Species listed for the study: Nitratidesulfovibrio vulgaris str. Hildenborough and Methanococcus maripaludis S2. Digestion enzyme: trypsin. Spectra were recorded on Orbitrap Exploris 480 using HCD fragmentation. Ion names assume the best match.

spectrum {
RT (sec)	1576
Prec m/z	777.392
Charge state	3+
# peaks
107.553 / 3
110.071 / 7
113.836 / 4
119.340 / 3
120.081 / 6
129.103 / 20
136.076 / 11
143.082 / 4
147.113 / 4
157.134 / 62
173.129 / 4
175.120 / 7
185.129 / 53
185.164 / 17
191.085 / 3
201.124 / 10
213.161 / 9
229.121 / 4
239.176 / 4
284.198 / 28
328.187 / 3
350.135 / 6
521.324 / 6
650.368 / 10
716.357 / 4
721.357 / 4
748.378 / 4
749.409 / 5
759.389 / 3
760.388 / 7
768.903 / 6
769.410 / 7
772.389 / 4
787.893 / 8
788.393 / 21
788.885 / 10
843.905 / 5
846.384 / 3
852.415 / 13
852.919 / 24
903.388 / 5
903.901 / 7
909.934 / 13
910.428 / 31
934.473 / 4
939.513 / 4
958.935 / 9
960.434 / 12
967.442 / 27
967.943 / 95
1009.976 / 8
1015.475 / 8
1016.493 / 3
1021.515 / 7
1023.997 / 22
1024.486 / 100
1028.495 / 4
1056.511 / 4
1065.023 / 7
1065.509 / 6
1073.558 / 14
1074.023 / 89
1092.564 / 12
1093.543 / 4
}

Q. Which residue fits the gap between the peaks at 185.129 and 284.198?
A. Gap of 99.069 observed, consistent with residue mass 99.068 for valine (V).

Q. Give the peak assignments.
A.
- 147.11: y1 +K
- 521.32: y4 +ARF
- 650.37: y5 +E
- 1056.51: y9
- 759.39: y13^2+
- 787.89: y14^2+ +G
- 852.42: y15^2+ +E
- 909.93: y16^2+ +D
- 967.44: y17^2+ +D
- 1024.00: y18^2+ +I
- 185.13: b2 +AI
- 284.20: b3 +V
- 129.10: y1-H2O
- 748.38: y6-NH3
- 843.91: y15-NH3^2+
- 958.94: y17-NH3^2+
- 1015.48: y18-NH3^2+
- 1065.02: y19-NH3^2+
- 1009.98: b19-H2O^2+
- 157.13: a2
- 328.19: internal VID
- 350.14: internal YAD
- 120.08: imm. F
- 136.08: imm. Y
- 852.92: y15^2+ M+1

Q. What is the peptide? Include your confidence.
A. {"AIVIDDEGGTRFGYADEARFK": "99%"}

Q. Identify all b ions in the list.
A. b2 and b3.